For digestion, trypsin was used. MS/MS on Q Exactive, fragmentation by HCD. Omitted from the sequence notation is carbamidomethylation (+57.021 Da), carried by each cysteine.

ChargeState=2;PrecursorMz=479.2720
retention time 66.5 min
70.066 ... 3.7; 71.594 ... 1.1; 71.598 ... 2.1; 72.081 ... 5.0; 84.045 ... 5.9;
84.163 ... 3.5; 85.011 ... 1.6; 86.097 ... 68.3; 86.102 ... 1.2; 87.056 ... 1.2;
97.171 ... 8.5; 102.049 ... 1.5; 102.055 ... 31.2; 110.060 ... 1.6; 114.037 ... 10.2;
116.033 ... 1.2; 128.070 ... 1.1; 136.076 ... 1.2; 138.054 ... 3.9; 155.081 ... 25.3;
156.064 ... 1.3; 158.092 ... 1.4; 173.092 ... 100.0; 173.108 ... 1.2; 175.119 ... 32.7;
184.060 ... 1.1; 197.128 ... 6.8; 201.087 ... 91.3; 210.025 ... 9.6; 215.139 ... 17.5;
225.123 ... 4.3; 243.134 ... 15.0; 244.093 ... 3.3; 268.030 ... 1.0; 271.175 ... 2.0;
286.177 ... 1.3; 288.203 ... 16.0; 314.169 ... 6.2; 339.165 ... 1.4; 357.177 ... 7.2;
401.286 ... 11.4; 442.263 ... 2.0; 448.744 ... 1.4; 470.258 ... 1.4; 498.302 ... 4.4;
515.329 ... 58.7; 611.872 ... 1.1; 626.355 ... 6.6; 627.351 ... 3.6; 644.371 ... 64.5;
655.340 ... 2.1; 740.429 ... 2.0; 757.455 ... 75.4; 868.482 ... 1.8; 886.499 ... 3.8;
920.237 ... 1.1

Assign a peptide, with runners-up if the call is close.
AELENLIR (0.99)

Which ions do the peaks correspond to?
175.119: y1 +R | 288.203: y2 +I | 401.286: y3 +L | 515.329: y4 +N | 644.371: y5 +E | 757.455: y6 +L | 886.499: y7 +E | 201.087: b2 +AE | 314.169: b3 +L | 158.092: y1-17 | 271.175: y2-17 | 498.302: y4-17 | 626.355: y5-18 | 627.351: y5-17 | 740.429: y6-17 | 868.482: y7-18 | 173.092: a2 | 286.177: a3 | 215.139: internal-EL-28 | 225.123: internal-EL-18 | 243.134: internal-EL | 244.093: internal-EN | 339.165: internal-LEN-18 | 357.177: internal-LEN | 470.258: internal-LENL | 84.045: Imm-E-18 | 86.097: Imm-L/I | 87.056: Imm-N | 102.055: Imm-E

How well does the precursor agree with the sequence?
The m/z should be 479.2718 in theory, so the error is +0.4 ppm.